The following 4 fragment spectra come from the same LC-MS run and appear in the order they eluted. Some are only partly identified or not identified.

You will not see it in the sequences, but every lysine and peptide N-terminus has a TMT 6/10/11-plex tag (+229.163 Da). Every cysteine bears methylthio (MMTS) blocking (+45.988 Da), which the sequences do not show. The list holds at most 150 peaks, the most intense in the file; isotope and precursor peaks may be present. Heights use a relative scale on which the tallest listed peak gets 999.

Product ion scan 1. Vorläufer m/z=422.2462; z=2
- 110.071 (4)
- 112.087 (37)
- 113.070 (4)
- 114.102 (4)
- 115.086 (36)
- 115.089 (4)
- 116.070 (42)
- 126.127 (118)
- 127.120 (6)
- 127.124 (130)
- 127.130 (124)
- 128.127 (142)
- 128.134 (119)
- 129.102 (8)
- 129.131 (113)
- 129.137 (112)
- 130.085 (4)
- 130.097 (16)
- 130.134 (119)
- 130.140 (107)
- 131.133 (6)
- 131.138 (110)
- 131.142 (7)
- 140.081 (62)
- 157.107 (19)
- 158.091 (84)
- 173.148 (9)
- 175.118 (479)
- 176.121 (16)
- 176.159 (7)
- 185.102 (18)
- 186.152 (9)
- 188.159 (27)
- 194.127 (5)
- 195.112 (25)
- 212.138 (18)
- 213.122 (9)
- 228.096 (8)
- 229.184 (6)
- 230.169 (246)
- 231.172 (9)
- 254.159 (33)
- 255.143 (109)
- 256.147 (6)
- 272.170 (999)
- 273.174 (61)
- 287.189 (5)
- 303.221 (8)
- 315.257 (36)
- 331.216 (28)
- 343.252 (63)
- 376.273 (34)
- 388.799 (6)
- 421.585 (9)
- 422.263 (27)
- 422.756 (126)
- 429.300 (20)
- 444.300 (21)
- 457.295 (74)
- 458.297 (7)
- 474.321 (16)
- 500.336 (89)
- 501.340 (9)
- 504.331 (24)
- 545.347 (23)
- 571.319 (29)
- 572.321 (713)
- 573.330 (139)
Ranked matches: no peptide assigned
Neutral mass: 842.478 Da

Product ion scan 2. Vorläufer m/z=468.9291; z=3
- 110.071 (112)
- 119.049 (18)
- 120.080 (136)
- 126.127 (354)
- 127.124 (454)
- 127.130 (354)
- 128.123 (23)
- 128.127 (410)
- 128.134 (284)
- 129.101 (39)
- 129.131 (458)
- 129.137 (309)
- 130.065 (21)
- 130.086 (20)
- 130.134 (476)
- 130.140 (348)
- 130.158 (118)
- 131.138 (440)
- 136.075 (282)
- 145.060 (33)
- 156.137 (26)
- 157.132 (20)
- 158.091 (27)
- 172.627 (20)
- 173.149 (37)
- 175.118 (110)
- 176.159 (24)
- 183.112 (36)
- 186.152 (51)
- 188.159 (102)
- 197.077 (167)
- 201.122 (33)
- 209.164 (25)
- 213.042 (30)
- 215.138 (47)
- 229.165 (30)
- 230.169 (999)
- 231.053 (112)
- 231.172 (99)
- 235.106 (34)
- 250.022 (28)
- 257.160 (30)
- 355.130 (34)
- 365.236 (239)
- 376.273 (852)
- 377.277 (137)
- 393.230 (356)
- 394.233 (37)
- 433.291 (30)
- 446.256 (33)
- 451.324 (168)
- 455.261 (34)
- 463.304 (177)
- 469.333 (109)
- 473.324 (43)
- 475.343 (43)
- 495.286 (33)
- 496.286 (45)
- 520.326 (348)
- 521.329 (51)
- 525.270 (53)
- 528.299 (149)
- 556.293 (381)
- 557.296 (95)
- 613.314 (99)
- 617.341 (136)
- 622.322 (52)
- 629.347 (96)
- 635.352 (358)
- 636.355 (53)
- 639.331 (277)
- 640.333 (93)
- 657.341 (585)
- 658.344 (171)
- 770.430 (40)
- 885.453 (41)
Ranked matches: not identified
Neutral mass: 1403.765 Da

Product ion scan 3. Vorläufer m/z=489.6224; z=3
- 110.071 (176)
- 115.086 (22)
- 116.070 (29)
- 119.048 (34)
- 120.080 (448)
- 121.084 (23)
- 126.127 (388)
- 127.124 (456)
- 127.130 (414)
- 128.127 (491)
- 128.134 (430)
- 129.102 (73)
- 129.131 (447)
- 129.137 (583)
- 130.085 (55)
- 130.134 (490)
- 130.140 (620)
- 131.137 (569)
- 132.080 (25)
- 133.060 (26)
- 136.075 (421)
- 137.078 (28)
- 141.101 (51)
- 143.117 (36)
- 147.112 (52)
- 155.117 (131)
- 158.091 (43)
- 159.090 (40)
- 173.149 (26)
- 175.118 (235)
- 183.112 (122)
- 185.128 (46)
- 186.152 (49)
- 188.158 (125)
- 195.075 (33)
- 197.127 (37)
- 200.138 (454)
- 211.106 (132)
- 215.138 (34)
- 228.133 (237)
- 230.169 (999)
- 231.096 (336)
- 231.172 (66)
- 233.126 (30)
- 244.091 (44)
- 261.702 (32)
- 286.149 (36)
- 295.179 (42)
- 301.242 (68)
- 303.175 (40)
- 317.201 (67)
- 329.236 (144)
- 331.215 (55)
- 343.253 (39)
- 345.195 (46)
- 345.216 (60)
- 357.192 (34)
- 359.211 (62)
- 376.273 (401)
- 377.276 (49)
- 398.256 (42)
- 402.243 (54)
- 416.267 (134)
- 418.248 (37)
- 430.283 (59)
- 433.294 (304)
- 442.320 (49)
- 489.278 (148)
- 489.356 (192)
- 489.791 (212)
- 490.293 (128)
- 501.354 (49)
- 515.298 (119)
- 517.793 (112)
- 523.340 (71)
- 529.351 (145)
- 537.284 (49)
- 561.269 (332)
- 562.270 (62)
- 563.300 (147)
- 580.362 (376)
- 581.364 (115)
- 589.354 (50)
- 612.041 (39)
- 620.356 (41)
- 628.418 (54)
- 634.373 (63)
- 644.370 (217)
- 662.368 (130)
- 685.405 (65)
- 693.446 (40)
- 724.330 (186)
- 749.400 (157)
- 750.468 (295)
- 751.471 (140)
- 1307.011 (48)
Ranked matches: unidentified
Neutral mass: 1465.845 Da

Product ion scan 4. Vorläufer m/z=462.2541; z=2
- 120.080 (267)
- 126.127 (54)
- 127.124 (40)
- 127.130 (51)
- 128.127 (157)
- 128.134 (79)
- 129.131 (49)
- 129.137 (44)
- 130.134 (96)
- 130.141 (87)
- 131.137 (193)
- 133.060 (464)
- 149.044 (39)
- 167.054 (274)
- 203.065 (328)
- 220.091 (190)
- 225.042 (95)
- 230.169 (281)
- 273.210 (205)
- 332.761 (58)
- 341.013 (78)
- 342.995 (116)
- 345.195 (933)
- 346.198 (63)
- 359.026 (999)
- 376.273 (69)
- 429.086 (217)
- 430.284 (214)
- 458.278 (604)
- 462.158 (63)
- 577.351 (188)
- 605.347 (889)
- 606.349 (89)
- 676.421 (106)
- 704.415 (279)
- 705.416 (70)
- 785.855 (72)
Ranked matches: not identified
Neutral mass: 922.494 Da

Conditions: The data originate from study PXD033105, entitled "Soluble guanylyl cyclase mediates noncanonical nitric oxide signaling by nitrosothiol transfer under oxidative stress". The study's record names Mus musculus and Rattus norvegicus. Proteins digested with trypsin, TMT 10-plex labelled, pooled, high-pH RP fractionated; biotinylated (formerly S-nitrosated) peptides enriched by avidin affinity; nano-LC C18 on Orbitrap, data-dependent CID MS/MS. Proteins were digested with trypsin. Instrument for these spectra: Q Exactive HF.